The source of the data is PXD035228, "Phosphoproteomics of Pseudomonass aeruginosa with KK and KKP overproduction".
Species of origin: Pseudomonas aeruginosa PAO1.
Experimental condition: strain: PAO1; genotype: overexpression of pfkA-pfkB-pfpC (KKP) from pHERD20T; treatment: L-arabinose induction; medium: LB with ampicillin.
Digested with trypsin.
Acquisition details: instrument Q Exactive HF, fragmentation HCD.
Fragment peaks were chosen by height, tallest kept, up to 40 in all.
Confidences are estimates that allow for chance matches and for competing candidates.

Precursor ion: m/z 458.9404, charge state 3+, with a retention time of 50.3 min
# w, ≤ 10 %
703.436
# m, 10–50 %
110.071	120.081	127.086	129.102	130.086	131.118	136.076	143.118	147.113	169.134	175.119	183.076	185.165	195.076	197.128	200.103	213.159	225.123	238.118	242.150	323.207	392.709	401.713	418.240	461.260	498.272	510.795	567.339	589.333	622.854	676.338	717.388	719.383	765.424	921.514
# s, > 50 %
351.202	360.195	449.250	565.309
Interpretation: LQLVGVGYKAQAK
Certainty: 90%
Runners-up: none
Modifications: none
Elemental formula: C63H107N17O17
Explained intensity: 25%
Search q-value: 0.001
Observed mass: 1373.799 Da
Identified fragments: y1-H2O+ = 129.102, y1-NH3+ = 130.086, imm. Y = 136.076, y1+ = 147.113, b2-NH3+ = 225.123, b2+ = 242.150, y9++ = 461.260, y10++ = 510.795, y11++ = 567.339, y12-NH3++ = 622.854, y7+ = 765.424, y9+ = 921.514